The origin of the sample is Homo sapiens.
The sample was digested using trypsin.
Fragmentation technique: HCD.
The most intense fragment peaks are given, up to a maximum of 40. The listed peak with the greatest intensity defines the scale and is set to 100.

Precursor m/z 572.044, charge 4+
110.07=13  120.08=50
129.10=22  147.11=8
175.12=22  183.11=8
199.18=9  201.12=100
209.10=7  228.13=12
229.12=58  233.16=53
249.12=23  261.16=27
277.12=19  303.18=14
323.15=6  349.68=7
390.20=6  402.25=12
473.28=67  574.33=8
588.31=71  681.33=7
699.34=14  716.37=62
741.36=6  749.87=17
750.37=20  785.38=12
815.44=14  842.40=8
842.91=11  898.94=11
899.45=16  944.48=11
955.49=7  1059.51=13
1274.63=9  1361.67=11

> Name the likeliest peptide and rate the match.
{"VEFLLNAHSSKDEVQN(deam)AVQR": "high"}

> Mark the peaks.
| m/z | ion |
|---|---|
| 175.12 | y1 |
| 303.18 | y2 |
| 402.25 | y3 |
| 473.28 | y4 |
| 588.31 | y5 |
| 716.37 | y6 |
| 815.44 | y7 |
| 944.48 | y8 |
| 1059.51 | y9 |
| 1274.63 | y11 |
| 1361.67 | y12 |
| 681.33 | y12(2+) |
| 749.87 | y13(2+) |
| 785.38 | y14(2+) |
| 842.40 | y15(2+) |
| 898.94 | y16(2+) |
| 955.49 | y17(2+) |
| 229.12 | b2 |
| 699.34 | y6-NH3 |
| 741.36 | y13-NH3(2+) |
| 201.12 | a2 |
| 209.10 | AH internal |
| 228.13 | LN internal |
| 233.16 | FL-CO internal |
| 249.12 | EF-CO internal |
| 261.16 | FL internal |
| 277.12 | EF internal |
| 323.15 | NAH internal |
| 390.20 | EFL internal |
| 110.07 | immonium H |
| 120.08 | immonium F |
| 750.37 | y13(2+) M+1 |
| 842.91 | y15(2+) M+1 |
| 899.45 | y16(2+) M+1 |

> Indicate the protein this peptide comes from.
Collagen alpha-3(VI) chain (COL6A3, P12111), residues 1282 to 1301.

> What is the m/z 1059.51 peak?
m/z 1059.51, ion y9, the last 9 residues (DEVQNAVQR), charge 1+.

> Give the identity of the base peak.
m/z 201.12 is identified as a2, representing the first 2 residues (VE), charge 1+, minus CO.

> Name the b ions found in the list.
b2.